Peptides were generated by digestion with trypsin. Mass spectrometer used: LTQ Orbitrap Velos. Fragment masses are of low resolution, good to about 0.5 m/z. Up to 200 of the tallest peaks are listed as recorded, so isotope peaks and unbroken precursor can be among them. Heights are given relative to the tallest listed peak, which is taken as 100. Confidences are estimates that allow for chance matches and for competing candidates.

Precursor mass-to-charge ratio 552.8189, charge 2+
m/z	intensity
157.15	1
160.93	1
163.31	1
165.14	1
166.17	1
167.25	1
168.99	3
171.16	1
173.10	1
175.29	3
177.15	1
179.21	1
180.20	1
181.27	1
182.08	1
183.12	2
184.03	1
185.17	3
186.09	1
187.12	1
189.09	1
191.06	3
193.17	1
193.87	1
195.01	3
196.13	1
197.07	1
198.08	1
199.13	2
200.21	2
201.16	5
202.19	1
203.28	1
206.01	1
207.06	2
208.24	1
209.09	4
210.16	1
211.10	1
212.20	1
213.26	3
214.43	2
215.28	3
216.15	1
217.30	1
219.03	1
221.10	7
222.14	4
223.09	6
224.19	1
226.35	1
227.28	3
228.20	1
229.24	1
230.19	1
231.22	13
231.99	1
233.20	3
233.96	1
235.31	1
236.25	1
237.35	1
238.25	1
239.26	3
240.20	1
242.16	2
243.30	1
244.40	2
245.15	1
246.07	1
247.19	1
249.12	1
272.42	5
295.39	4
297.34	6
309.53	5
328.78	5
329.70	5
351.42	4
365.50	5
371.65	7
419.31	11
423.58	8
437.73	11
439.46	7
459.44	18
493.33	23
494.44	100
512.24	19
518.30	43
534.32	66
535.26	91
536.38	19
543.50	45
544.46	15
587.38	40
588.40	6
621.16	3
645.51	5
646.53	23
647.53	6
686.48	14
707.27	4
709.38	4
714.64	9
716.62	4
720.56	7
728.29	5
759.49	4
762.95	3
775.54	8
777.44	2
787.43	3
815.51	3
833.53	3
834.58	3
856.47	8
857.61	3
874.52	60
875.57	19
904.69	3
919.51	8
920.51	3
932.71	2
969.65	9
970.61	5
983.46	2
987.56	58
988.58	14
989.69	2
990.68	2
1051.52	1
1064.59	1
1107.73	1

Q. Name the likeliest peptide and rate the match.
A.
1. SLAFVQEVIV: 99%

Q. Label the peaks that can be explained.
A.
874.52,b8
987.56,b9
543.50,p-H2O²⁺
518.30,b5
587.38,y5
646.53,b6
875.57,b8 isotope
459.44,y4
988.58,b9 isotope
686.48,y6
231.22,y2
419.31,b4
969.65,b9-H2O
856.47,b8-H2O
775.54,b7
588.40,y5 isotope
647.53,b6 isotope
201.16,b2
904.69,y8
833.53,y7
815.51,y7-H2O
213.26,y2-H2O
183.12,b2-H2O

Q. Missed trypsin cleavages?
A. None present.

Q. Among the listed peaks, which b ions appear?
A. b2, b4, b5, b6, b7, b8 and b9.

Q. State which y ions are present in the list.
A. y2, y4, y5, y6, y7 and y8.